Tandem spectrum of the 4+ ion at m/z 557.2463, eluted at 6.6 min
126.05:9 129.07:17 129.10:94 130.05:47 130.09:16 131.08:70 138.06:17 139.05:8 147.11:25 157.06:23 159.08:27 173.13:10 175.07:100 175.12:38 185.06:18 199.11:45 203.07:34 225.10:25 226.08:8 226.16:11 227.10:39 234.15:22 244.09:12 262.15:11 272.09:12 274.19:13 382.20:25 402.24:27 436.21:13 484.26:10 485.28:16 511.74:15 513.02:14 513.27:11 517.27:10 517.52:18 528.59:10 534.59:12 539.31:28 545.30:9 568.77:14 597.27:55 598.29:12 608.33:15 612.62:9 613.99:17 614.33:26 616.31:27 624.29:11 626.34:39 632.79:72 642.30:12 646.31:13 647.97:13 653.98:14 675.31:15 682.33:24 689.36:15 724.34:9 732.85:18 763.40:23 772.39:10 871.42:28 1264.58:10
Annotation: 129.07 internal-AG, 175.07 a2, 175.12 y1, 185.06 b2-18, 203.07 b2, 225.10 internal-SH, 272.09 b3-18, 274.19 y2, 382.20 y6^2, 511.74 y9^2, 534.59 y16^3, 539.31 y4, 568.77 y11^2, 597.27 y12^2, 608.33 y5-18, 612.62 y18^3, 626.34 y5, 632.79 y13^2, 646.31 y19^3, 675.31 y20^3, 682.33 y14^2, 724.34 y15-17^2, 732.85 y15^2, 763.40 y6, 1264.58 y13
Proposed peptides: {"DSSTM(ox)SHTVAGGGSGDHSHQVR": "99%"}
Modifications: oxidation on M5 | Chemical formula: C86H136N32O36S | Error: +2.0 ppm | Share of listed intensity explained: 44% | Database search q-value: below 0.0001 | Protein's organism: Homo sapiens | Neutral mass: 2224.956 Da

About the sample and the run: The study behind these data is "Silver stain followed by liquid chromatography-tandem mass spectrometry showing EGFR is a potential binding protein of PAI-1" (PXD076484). Sample: Homo sapiens. The sample: strain: Panc-1; material: pancreatic ductal adenocarcinoma cells; treatment: pull-down with bait Flag-PAI-1; extract: anti-Flag immunoprecipitate. The peptides result from digestion with trypsin. Note that the data were acquired on Q Exactive Plus with HCD fragmentation.